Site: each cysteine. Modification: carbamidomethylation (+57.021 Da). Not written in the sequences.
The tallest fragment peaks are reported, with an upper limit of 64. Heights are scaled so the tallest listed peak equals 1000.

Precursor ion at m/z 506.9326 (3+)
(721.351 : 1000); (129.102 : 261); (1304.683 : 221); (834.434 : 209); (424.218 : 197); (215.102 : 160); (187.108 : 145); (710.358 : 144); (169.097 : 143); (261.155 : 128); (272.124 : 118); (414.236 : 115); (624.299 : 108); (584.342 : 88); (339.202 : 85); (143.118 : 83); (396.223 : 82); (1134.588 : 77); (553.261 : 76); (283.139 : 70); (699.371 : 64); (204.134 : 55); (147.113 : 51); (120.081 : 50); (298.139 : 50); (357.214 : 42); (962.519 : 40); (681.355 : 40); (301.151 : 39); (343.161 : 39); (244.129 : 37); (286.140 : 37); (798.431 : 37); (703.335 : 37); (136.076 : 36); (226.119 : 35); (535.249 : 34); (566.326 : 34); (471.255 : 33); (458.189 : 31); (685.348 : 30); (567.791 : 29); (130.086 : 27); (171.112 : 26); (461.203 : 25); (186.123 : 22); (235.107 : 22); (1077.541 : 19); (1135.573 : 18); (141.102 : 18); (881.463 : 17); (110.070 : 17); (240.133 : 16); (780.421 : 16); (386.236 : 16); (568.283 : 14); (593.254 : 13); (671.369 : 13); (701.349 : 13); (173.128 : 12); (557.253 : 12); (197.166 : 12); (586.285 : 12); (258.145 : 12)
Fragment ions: 147.113: y1 +K | 204.134: y2 +G | 261.155: y3 +G | 424.218: y4 +Y | 553.261: y5 +E | 624.299: y6 +A | 721.351: y7 +P | 834.434: y8 +L | 567.791: y11++ +GDK | 1304.683: y13 +GL | 710.358: y14++ +D | 215.102: b2 +VD | 272.124: b3 +G | 557.253: b6 +LGD | 685.348: b7 +K | 798.431: b8 +L | 129.102: y1-H2O | 130.086: y1-NH3 | 186.123: y2-H2O | 535.249: y5-H2O | 703.335: y7-H2O | 701.349: y14-H2O++ | 780.421: b8-H2O | 187.108: a2 | 244.129: a3 | 141.102: int. PA-CO | 143.118: int. GL-CO | 169.097: int. PA | 171.112: int. GL | 286.140: int. DGL | 298.139: int. PAE | 301.151: int. GDK | 343.161: int. DGLG | 357.214: int. DKL | 414.236: int. LGDK | 461.203: int. PAEY | 136.076: Y immonium
Candidate sequences:
1. VDGLGDKLPAEYGGK (0.99)
Molecular formula: C67H107N17O23; Calculated mass: 1517.7726 Da; Mass error: +2.2 ppm; Intensity explained: 80%; Bonds covered: 13 of 14; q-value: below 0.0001; Source protein: Phosphatidylinositol transfer protein SFH5 (SMACR_03640, A0A8S8ZAY3); Protein positions: 333-347; Species: Sordaria macrospora; Order not shown by the fragments: G5-D6

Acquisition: Taxonomy: Sordaria macrospora. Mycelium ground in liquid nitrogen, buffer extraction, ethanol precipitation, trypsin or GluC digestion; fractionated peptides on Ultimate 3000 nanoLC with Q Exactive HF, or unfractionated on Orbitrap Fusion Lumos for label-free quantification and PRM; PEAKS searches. Sample conditions: strain: R19027 (wild type); genotype: wild type; genome: PRJNA391581; material: mycelium; time: 7 days; medium: BMM liquid medium; method: trypsin digestion, pH 8. The proteins were cleaved with trypsin.